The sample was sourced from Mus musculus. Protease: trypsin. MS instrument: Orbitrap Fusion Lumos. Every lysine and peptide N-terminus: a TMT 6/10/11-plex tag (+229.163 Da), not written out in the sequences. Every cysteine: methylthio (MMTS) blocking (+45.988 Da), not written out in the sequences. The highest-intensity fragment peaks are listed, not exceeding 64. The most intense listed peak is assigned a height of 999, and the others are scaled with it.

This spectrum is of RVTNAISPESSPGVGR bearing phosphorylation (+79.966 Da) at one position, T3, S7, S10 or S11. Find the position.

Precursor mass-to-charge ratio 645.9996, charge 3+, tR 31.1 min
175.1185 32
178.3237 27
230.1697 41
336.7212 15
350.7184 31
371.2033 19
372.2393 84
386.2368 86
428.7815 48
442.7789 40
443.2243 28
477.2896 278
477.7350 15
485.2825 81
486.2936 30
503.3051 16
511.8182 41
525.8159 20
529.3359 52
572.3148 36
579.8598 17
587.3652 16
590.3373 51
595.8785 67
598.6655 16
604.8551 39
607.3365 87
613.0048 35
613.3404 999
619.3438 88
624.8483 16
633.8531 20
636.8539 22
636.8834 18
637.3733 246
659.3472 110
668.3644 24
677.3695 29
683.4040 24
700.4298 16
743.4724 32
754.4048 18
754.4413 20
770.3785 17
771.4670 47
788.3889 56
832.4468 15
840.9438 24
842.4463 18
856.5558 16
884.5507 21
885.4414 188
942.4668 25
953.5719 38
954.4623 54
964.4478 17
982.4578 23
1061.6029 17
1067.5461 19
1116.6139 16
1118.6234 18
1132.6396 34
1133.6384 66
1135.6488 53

S7 bears the modification, and the peptide is RVTNAIS[Phospho]PESSPGVGR. A modification at S7 accounts for y7 at 659.3472, y8 at 788.3889 and y9 at 885.4414, whereas one at S10 does not. Ion(s) b5++ at 386.2368, b6++ at 442.7789 and b5 at 771.4670: match for S7, no match for T3. The fragment evidence, y7 at 659.3472, y8 at 788.3889 and y9 at 885.4414, agrees with S7 but not with S11.

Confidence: confident, 99%
Fragment matches:
mz,ion
613.3404,p-H3PO4+++
477.2896,b7-H3PO4++
885.4414,y9
659.3472,y7
386.2368,b5++
485.2825,y5
788.3889,y8
954.4623,y10-H3PO4
590.3373,b9-H3PO4++
771.4670,b5
230.1697,intact tag
442.7789,b6++
953.5719,b7-H3PO4
572.3148,y6
175.1185,y1
743.4724,a5
350.7184,b4++
677.3695,b11-H3PO4++
443.2243,y9++
683.4040,b4-NH3
884.5507,b6
633.8531,b10-H3PO4++
754.4413,b5-NH3
525.8159,b8-H3PO4++
371.2033,y4-NH3
1067.5461,y11-H3PO4
754.4048,b13-H3PO4++
770.3785,y8-H2O
700.4298,b4
856.5558,a6
477.7350,y10-H3PO4++
832.4468,b15-H3PO4++